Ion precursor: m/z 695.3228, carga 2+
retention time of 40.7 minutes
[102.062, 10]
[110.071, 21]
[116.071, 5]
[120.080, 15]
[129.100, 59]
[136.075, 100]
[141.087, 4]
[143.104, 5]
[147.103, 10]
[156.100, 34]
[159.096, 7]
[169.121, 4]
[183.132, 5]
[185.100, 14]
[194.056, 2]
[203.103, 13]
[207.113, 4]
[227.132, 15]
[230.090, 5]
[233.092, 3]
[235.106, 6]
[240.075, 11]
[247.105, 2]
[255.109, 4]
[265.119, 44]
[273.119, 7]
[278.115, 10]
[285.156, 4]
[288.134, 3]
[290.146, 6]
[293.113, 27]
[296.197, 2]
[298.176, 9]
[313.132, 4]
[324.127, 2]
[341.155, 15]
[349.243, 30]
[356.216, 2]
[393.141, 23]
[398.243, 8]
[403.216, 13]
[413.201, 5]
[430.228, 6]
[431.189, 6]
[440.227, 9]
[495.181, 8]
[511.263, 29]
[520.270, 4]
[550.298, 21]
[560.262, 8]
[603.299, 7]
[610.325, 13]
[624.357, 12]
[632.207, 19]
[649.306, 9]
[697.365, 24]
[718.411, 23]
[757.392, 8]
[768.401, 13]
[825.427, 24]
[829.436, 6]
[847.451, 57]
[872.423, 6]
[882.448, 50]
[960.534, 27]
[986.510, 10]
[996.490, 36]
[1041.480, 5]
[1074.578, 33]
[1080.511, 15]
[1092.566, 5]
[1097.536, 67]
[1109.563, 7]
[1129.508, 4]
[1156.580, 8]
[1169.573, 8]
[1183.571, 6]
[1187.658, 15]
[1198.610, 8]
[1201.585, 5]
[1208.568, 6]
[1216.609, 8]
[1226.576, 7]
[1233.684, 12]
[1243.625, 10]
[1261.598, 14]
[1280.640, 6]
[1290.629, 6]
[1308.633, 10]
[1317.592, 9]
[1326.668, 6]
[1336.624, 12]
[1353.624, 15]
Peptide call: YETNGGAFFLDR (confidence 0.99)
PTMs: none
Chemical formula: C63H88N16O20
Explained intensity: 35%
Backbone bonds with an ion: 9 of 11
Cleavage: one end was not made by the enzyme
Peak labels: 120.080 is imm. F; 136.075 is imm. Y; 265.119 is a2; 273.119 is y2-NH3; 290.146 is y2; 293.113 is b2; 550.298 is y4; 697.365 is y5; 768.401 is y6; 825.427 is y7; 882.448 is y8; 996.490 is y9; 1080.511 is y10-NH3; 1097.536 is y10; 1208.568 is y11-H2O; 1226.576 is y11

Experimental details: Proteolysis: trypsin.